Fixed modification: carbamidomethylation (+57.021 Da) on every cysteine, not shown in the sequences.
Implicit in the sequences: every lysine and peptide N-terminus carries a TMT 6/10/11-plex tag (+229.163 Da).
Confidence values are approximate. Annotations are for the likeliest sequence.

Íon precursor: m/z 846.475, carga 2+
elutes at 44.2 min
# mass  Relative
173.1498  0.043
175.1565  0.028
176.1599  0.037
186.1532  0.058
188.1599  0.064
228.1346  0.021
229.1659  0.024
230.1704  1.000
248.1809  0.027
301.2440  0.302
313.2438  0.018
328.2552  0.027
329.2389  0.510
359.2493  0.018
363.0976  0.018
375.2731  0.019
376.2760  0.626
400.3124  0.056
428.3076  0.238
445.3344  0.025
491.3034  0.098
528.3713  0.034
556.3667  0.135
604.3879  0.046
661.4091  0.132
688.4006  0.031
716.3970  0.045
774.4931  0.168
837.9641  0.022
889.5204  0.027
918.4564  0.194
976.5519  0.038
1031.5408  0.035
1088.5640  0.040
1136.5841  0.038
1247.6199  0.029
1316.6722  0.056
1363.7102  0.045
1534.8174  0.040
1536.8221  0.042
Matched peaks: internal-VQ = 228.1346; tag ion = 230.1704; a1 = 301.2440; b1 = 329.2389; y1-17 = 359.2493; internal-CSD = 363.0976; y1 = 376.2760; a2 = 400.3124; b2 = 428.3076; y2 = 491.3034; a3 = 528.3713; b3 = 556.3667; y3 = 604.3879; y4 = 661.4091; a4 = 688.4006; b4 = 716.3970; y5 = 774.4931; prec-17^2 = 837.9641; y6 = 889.5204; b6 = 918.4564; y7 = 976.5519; b7 = 1031.5408; b8 = 1088.5640; y8 = 1136.5841; y9-17 = 1247.6199; b10 = 1316.6722; y10 = 1363.7102
Peptide candidates:
#1 VVQCSDLGLDK: near certain, 99%
PTMs: only the fixed ones
Matched intensity: 90%
Cleavages seen: 10 of 10
Protein: Decorin (Dcn, P28654)
Location: 59-69
Species: Mus musculus
Observed mass: 1690.935 Da
Order not fixed by the main ion series: none

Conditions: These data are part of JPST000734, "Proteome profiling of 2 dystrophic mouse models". The sample derives from Mus musculus. Conditions of this sample: strain: C57BL/6 background; material: tibialis anterior muscle; health: mixed: healthy and Duchenne muscular dystrophy models; multiplexed genotypes: wild type, mdx, mdx52 (3 mice each); fraction: IEF fraction 32. The protease here was trypsin. Fragment spectra were generated by HCD and measured on Q Exactive.